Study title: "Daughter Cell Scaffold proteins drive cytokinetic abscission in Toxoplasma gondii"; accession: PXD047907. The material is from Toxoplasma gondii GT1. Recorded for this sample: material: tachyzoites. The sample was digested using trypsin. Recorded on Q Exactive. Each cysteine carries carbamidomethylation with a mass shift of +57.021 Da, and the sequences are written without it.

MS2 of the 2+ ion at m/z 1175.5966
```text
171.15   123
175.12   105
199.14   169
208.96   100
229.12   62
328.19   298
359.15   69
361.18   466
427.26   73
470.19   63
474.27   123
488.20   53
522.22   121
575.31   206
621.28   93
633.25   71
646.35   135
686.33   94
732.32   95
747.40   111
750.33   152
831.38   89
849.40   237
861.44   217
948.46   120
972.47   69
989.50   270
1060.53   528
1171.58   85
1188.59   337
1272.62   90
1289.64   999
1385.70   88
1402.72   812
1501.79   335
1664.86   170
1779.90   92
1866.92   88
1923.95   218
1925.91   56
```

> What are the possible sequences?
VVEVGSDYVITQAQNTATIGER, 0.99

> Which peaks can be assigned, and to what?
mz,ion
175.12,y1
361.18,y3
474.27,y4
575.31,y5
646.35,y6
747.40,y7
861.44,y8
989.50,y9
1060.53,y10
1188.59,y11
1289.64,y12
1402.72,y13
1501.79,y14
1664.86,y15
1866.92,y17
1923.95,y18
199.14,b2
328.19,b3
427.26,b4
686.33,b7
849.40,b8
948.46,b9
972.47,y9-NH3
1171.58,y11-NH3
1272.62,y12-NH3
1385.70,y13-NH3
831.38,b8-H2O
171.15,a2
229.12,internal VE
359.15,internal VGSD

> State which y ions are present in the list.
y1, y3, y4, y5, y6, y7, y8, y9, y10, y11, y12, y13, y14, y15, y17 and y18.